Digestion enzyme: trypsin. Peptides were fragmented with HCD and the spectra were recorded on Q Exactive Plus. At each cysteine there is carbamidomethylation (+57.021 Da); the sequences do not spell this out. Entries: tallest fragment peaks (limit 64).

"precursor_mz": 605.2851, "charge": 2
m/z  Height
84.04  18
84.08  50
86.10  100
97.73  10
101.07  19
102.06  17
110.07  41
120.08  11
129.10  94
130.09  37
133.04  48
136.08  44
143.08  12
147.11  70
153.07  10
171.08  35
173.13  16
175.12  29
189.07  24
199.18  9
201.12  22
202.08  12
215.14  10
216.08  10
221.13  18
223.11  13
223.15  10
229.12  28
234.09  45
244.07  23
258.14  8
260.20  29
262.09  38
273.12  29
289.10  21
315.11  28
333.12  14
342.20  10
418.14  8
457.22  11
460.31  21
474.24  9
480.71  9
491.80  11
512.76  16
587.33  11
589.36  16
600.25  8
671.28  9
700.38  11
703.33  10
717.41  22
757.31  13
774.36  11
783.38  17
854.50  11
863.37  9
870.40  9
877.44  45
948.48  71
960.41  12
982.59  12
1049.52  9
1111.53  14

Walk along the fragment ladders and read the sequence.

Neutral mass 1208.556 Da (precursor m/z 605.2851, 2+).

y series | from C-terminus | start H2O + H+ (19.018):
y1 147.11: +128.09 = K
y2 260.20: +113.09 = L/I
y4 460.31: +200.11 = a gap consistent with L/I + S, or T + V
y5 589.36: +129.05 = E
y6 717.41: +128.05 = Q
y7 877.44: +160.03 = C(+57.02)
y8 948.48: +71.04 = A
y9 1049.52: +101.04 = T
MH+ minus the last y ion: 160.04 = C(+57.02)

The b ions, taken from the N-terminus, build up from a proton (1.007):
b2 262.09: +261.08 = a gap consistent with C(+57.02) + T, or M(+15.99) + N
b3 333.12: +71.03 = A

Putting the steps together: CTACQE[200.11]LK. This is not a full sequence. Read L as L or I.

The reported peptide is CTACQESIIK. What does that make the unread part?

200.11: SI, 200.116 by calculation
The whole peptide comes to 1208.553 Da, against 1208.556 measured.

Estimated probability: 99%
Peak identities: {"147.11": "y1", "260.20": "y2", "460.31": "y4", "589.36": "y5", "717.41": "y6", "877.44": "y7", "948.48": "y8", "1049.52": "y9", "262.09": "b2", "333.12": "b3", "129.10": "y1-H2O", "130.09": "y1-NH3", "700.38": "y6-NH3", "244.07": "b2-H2O", "315.11": "b3-H2O", "133.04": "a1", "234.09": "a2", "173.13": "internal-SI-CO", "201.12": "internal-SI", "289.10": "internal-CQ", "418.14": "internal-CQE", "84.04": "E-H2O immonium", "84.08": "K-NH3 immonium", "86.10": "L/I immonium", "101.07": "Q immonium", "102.06": "E immonium"}